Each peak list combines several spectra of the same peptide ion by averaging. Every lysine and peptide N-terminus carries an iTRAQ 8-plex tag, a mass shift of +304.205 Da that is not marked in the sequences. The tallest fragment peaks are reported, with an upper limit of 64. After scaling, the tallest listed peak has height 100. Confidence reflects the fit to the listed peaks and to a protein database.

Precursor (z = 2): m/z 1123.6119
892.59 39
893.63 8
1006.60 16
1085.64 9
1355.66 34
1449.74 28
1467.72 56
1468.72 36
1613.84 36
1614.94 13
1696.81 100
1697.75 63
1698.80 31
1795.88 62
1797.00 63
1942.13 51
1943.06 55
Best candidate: ETVYEWELLNDVK
Chance of being right: 90%
Elemental formula: C89[13C]14H160N22[15N]2O31
Calculated monoisotopic mass: 2245.2092 Da
From protein: Endoplasmin homolog (HSP90-7, Q9STX5)
Protein positions: 333-345
Species: Arabidopsis thaliana
Assigned peaks: 1696.81 (b11); 1697.75 (b11 13C); 1797.00 (b12 13C); 1795.88 (b12); 1467.72 (b9); 892.59 (y5); 1468.72 (b9 13C); 1449.74 (y9); 893.63 (y5 13C)

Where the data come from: The sample was sourced from Arabidopsis thaliana. Fragmentation method: CID. Fragments were measured at unit resolution, so match them within 0.5 m/z.